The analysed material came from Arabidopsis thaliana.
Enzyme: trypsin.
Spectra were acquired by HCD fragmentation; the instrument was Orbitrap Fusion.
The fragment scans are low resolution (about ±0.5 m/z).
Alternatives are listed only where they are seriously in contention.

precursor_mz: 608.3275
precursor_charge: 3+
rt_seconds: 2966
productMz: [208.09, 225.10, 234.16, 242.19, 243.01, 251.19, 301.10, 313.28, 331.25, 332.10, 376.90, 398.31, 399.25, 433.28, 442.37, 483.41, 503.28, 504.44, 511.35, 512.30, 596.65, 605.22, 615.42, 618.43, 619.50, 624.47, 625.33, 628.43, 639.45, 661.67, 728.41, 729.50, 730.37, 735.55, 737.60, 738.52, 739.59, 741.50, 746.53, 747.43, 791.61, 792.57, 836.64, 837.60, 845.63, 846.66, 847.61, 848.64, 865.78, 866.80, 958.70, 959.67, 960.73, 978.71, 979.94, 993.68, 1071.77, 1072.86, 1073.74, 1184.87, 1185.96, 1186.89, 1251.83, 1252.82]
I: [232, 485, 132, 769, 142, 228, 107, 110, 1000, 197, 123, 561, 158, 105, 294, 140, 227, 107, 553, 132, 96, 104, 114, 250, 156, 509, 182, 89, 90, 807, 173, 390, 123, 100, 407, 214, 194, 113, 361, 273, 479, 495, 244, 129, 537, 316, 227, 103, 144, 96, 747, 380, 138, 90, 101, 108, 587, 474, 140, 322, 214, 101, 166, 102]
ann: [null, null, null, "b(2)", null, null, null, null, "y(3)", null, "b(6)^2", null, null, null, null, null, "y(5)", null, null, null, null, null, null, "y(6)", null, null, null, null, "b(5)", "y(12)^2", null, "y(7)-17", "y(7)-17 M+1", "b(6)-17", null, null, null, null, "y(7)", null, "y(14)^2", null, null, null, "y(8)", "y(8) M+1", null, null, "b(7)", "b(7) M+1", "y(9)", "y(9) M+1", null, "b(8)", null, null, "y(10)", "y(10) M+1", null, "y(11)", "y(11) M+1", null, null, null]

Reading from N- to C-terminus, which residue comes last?
Lysine, written K.

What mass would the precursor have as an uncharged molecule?
Subtract 1.00728 from the m/z and multiply the result by 3: 1821.961 Da.

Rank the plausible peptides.
LQPYHLIIVQDGDPSK
Conf.: confident